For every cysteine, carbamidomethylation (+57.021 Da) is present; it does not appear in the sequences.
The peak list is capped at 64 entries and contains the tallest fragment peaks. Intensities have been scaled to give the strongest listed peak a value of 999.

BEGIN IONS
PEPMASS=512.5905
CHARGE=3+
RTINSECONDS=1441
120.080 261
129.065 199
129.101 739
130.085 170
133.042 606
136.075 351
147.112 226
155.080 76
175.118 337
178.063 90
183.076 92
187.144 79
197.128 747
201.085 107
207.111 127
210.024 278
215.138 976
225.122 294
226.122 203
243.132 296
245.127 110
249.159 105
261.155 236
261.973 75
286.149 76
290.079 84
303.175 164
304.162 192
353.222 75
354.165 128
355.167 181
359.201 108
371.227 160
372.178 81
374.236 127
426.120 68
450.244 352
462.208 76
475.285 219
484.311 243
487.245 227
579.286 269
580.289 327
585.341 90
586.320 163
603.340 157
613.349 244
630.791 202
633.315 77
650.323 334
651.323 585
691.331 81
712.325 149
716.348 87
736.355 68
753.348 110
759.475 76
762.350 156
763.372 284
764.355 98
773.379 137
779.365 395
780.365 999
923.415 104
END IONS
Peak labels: 129.101 = y1-H2O; 130.085 = y1-NH3; 133.042 = Imm-C(cam); 147.112 = y1; 261.155 = y2; 353.222 = b3-H2O; 371.227 = b3; 374.236 = y3; 462.208 = y7++; 475.285 = y4; 484.311 = b4; 585.341 = y5-H2O; 586.320 = y5-NH3; 603.340 = y5; 613.349 = b5; 763.372 = y6; 773.379 = b6; 923.415 = y7
Ranking:
  KLELECCQTLNK, 0.99
Mods: only the fixed ones
Calculated mass: 1534.7483 Da
Bond coverage: 9 of 11
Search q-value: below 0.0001
Precursor neutral mass: 1534.750 Da

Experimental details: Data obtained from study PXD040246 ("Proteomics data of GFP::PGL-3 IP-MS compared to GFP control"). Biological source: Caenorhabditis elegans. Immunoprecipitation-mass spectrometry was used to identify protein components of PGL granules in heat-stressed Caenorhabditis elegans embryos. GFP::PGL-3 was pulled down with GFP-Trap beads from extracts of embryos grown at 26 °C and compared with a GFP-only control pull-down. Experimental condition: material: embryos; treatment: heat stress (26 °C); extract: GFP-Trap immunoprecipitation. The proteins underwent trypsin digestion. Peptides were fragmented with HCD and the spectra were recorded on Orbitrap Exploris 480.